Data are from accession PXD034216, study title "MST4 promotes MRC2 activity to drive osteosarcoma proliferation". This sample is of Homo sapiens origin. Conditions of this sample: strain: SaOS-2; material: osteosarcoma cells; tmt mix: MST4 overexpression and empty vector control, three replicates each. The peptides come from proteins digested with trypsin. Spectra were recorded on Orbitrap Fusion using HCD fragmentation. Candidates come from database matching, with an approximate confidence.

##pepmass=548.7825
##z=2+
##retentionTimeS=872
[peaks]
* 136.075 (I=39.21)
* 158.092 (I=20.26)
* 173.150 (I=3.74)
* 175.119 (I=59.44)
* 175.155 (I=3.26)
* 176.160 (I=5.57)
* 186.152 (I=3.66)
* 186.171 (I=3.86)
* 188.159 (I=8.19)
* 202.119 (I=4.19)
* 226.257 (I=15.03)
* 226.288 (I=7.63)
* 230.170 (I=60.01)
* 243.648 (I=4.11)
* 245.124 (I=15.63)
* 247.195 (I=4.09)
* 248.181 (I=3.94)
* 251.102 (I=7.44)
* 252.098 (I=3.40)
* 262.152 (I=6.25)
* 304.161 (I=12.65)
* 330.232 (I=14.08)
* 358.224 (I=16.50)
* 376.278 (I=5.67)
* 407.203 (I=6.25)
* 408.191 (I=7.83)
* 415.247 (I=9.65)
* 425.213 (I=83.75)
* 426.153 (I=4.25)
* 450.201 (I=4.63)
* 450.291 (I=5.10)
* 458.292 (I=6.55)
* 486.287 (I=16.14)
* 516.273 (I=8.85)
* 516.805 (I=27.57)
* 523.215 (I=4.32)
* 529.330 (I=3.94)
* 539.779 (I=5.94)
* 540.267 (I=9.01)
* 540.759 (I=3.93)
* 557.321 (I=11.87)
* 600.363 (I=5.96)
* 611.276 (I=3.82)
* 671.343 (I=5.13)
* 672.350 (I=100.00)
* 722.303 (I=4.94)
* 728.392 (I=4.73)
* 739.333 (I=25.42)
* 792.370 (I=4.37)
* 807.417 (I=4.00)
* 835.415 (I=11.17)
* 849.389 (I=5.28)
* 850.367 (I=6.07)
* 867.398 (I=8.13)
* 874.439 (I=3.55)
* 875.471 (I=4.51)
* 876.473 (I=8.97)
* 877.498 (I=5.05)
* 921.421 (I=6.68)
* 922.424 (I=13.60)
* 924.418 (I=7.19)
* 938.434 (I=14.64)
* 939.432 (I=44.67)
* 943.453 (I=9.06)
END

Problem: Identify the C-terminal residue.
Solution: Arginine, i.e. R.

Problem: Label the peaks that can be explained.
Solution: 136.08 [immonium Y]; 158.09 [y1-NH3+]; 175.12 [y1+]; 230.17 [whole tag]; 245.12 [y2-NH3+]; 251.10 [internal YS]; 262.15 [y2+]; 330.23 [a1+]; 358.22 [b1+]; 407.20 [y3-H2O+]; 408.19 [y3-NH3+]; 415.25 [b2+]; 425.21 [y3+]; 458.29 [a3+]; 486.29 [b3+]; 523.22 [y4-NH3+]; 529.33 [a4+]; 539.78 [p-H2O++]; 540.27 [p-NH3++]; 557.32 [b4+]; 611.28 [y5+]; 672.35 [b5+]; 722.30 [y7-NH3+]; 739.33 [y7+]; 807.42 [a6+]; 835.42 [b6+]

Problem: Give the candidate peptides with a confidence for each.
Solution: (+229.16)-QGAADYSR
Confidence: 0.99
Alternative assignments: nothing close

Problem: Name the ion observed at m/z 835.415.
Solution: The ion at m/z 835.415 is b6+, corresponding to the first 6 residues (QGAADY), charge 1+.

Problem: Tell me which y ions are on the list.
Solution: y1, y2, y3, y5 and y7.

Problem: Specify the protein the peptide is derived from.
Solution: Methionine synthase reductase (MTRR, Q9UBK8), residues 408 to 415.